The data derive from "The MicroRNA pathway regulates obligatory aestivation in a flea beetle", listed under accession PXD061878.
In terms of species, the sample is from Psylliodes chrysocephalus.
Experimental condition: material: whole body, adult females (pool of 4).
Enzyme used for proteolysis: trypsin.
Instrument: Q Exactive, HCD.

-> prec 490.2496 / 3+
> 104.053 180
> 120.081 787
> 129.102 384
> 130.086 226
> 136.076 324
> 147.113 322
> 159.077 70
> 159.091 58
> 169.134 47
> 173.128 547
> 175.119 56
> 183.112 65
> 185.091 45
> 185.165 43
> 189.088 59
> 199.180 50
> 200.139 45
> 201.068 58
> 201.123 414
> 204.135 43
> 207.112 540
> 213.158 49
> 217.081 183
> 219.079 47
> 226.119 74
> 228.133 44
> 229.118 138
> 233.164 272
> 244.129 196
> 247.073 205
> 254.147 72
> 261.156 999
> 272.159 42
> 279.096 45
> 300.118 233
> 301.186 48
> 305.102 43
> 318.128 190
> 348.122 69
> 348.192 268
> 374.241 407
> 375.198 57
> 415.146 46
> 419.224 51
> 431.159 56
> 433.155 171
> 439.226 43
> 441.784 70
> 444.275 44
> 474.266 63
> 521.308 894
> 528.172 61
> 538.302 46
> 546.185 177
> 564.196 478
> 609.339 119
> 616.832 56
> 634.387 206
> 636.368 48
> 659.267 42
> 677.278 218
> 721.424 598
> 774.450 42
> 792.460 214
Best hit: MDTTDIASIFINK - secure
Elemental formula: C64H105N15O22S; Calculated mass: 1467.7279 Da; Error: -0.7 ppm; Explained intensity: 79%; Cleavages seen: 10 of 12; Neutral mass: 1467.727 Da
Peak annotations:
147.113: y_1
261.156: y_2
374.241: y_3
521.308: y_4
634.387: y_5
721.424: y_6
792.460: y_7
247.073: b_2
348.122: b_3
564.196: b_5
677.278: b_6
129.102: y_1-H2O
130.086: y_1-NH3
244.129: y_2-NH3
774.450: y_7-H2O
444.275: y_8-H2O²⁺
431.159: b_4-H2O
546.185: b_5-H2O
659.267: b_6-H2O
219.079: a_2
159.077: int. AS
173.128: int. SI-CO
183.112: int. SI-H2O
189.088: int. DT-CO
200.139: int. IN-CO
201.123: int. SI
217.081: int. DT
228.133: int. IN
229.118: int. DI
254.147: int. IAS-H2O
272.159: int. IAS
300.118: int. DTT-H2O
318.128: int. DTT
348.192: int. SIF
433.155: int. DTTD
104.053: immonium M
120.081: immonium F